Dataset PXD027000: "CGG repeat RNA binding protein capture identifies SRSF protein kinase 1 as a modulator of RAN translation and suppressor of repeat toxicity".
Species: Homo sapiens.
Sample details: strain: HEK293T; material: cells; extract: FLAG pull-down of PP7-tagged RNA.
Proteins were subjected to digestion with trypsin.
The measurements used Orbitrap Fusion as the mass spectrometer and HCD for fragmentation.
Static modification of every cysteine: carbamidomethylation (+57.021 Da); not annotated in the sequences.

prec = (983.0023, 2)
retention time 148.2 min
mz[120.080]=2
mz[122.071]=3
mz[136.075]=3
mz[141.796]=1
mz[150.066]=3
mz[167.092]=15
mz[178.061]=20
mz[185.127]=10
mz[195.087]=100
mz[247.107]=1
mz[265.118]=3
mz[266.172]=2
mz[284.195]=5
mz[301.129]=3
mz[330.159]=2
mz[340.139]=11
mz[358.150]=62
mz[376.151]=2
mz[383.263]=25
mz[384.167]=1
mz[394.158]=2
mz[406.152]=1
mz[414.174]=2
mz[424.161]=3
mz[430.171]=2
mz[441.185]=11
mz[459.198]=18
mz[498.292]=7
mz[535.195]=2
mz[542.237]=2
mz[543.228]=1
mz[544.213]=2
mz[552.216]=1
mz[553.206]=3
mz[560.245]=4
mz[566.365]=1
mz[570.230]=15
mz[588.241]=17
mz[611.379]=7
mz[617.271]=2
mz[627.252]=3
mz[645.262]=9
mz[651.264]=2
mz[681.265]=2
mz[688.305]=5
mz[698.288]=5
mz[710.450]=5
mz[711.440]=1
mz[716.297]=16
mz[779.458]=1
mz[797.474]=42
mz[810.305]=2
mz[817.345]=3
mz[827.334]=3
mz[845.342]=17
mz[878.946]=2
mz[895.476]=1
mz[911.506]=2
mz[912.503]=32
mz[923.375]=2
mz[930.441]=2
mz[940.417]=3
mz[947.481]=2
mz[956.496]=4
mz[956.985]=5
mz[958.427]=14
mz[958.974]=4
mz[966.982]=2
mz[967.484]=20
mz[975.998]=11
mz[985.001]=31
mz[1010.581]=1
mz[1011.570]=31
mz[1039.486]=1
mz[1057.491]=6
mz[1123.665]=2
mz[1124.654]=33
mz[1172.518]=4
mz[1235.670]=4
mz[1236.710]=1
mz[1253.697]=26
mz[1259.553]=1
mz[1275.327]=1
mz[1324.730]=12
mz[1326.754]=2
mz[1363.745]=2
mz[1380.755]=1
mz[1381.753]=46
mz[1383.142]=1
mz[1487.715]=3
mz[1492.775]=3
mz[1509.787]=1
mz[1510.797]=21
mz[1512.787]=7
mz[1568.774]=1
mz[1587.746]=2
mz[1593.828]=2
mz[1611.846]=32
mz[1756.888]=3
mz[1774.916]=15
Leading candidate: GHYTEGAELVDSVLDVVR(+6)
Match probability: 0.99
Mods: a heavy SILAC label on R18; Calculated monoisotopic mass: 1963.9946 Da; Precursor mass error: -2.3 ppm; Cleavages seen: 11 of 17; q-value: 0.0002; Observed mass: 1963.990 Da
Identified fragments: 136.075 -> immonium Y; 167.092 -> a2; 195.087 -> b2; 330.159 -> a3; 340.139 -> b3-H2O; 358.150 -> b3; 376.151 -> int YTE-H2O; 394.158 -> int YTE; 441.185 -> b4-H2O; 459.198 -> b4; 560.245 -> a5; 570.230 -> b5-H2O; 588.241 -> b5; 617.271 -> a6; 627.252 -> b6-H2O; 645.262 -> b6; 688.305 -> a7; 698.288 -> b7-H2O; 716.297 -> b7; 817.345 -> a8; 827.334 -> b8-H2O; 845.342 -> b8; 940.417 -> b9-H2O; 958.427 -> b9; 1039.486 -> b10-H2O; 1057.491 -> b10; 1172.518 -> b11; 1259.553 -> b12